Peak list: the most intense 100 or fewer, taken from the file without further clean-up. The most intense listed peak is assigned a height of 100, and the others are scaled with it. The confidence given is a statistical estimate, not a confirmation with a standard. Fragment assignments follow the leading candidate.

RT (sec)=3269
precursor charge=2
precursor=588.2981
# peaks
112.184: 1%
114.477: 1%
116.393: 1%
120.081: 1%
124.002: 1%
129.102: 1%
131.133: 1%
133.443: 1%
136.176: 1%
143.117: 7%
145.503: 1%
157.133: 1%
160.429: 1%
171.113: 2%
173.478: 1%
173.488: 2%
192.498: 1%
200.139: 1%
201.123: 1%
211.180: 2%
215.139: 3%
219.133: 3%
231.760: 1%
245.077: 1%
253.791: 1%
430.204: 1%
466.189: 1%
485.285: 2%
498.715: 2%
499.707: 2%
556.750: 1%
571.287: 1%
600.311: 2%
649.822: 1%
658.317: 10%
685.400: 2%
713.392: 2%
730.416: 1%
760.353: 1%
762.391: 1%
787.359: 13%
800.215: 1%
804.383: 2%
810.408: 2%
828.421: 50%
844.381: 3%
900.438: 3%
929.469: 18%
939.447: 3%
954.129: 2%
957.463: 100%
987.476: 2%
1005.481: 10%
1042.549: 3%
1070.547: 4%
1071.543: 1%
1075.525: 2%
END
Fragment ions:
143.117  a2
171.113  b2
201.123  y2-H2O
219.133  y2
245.077  DE internal
430.204  SARD internal
485.285  b5
600.311  b6
685.400  a7
713.392  b7
810.408  b8-H2O
828.421  b8
900.438  y8-H2O
929.469  a9
939.447  b9-H2O
957.463  b9
987.476  y9-H2O
1005.481  y9
1042.549  a10
1070.547  b10
1071.543  b10 iso1
Rank 1: GLSARDLDELS (high)
Elemental formula: C48H82N14O20
Theoretical neutral mass: 1174.5830 Da
Error: -1.1 ppm
Share of listed intensity explained: 77%
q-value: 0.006

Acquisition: Source species: Homo sapiens. Sample details: run type: fraction series; strain: SK-N-MC expressing HLA-A*02:01; material: cells; health: Ewing sarcoma; treatment: untreated; extract: HLA class I peptides (bb7.2 immunoprecipitation); fraction: 8. Digestion enzyme: none used. MS instrument: Orbitrap Fusion.